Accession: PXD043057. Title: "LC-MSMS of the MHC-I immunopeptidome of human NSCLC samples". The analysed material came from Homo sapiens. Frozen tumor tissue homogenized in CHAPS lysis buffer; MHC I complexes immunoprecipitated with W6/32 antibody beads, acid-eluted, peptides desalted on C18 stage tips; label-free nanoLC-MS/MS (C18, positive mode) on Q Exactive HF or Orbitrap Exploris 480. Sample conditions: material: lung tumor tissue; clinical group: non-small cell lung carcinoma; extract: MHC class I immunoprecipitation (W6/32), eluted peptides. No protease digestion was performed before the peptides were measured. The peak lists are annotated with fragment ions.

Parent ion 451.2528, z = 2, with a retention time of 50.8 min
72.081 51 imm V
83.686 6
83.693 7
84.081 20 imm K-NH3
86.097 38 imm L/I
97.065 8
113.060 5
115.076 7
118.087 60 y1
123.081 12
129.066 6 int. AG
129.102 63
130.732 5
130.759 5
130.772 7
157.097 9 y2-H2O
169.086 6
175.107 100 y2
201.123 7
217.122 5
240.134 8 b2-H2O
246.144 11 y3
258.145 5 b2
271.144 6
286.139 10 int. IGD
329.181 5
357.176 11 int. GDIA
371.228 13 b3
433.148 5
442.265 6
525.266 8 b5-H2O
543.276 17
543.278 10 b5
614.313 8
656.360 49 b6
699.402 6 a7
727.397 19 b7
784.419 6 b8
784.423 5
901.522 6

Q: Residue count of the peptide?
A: 9 residues long.

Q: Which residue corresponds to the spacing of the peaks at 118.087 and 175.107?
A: A gap of 57.020 fits glycine (G), residue mass 57.021.

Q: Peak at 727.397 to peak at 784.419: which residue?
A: The separation is 57.022, consistent with glycine (G) at residue mass 57.021.

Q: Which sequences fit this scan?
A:
  KEIGDIAGV	0.99

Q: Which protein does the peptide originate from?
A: Transcription initiation factor IIB (GTF2B, Q00403), residues 272 to 280.

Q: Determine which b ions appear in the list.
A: b2, b3, b5, b6, b7 and b8.

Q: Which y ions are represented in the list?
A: y1, y2 and y3.